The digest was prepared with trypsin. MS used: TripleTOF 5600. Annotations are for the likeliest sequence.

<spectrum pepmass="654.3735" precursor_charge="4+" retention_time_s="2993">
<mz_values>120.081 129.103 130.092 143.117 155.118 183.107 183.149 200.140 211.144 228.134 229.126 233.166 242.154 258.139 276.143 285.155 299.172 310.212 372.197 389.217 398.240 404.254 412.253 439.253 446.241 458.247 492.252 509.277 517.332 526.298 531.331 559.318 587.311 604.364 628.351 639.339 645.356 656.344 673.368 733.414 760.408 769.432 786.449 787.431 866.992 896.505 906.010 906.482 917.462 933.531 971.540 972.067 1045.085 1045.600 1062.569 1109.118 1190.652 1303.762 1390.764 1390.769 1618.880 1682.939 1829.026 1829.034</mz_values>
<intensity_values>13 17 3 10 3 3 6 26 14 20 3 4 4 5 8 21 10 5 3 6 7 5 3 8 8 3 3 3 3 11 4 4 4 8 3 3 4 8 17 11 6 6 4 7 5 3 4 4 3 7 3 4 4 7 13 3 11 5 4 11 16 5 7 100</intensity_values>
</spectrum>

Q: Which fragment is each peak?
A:
y(3): 404.25
y(4): 517.33
y(5): 604.36
y(6): 733.41
y(8): 933.53
y(9): 1062.57
y(10): 1190.65
y(11): 1303.76
y(12): 1390.77
y(13)²⁺: 760.41
y(14): 1618.88
y(16): 1829.03
y(17)²⁺: 971.54
y(18)²⁺: 1045.09
y(19)²⁺: 1109.12
b(2): 228.13
b(3): 285.16
b(4): 398.24
b(5): 526.30
b(6): 673.37
b(7): 786.45
y(1)-H2O: 129.10
y(10)-NH3²⁺: 587.31
y(16)-H2O²⁺: 906.01
b(5)-NH3: 509.28
b(6)-NH3: 656.34
b(7)-NH3: 769.43
a(2): 200.14
internal IP-CO: 183.15
internal IP: 211.14
internal GIQ: 299.17
internal PLV: 310.21
internal IQF: 389.22
internal LGIQ: 412.25
internal PLVE: 439.25
internal GIQF: 446.24
imm(F): 120.08

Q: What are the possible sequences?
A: NLGIQFIPLVESLKETVESLKEK
Certainty: 99%

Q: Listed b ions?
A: b2, b3, b4, b5, b6 and b7.

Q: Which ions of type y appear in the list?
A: y3, y4, y5, y6, y8, y9, y10, y11, y12, y13, y14, y16, y17, y18 and y19.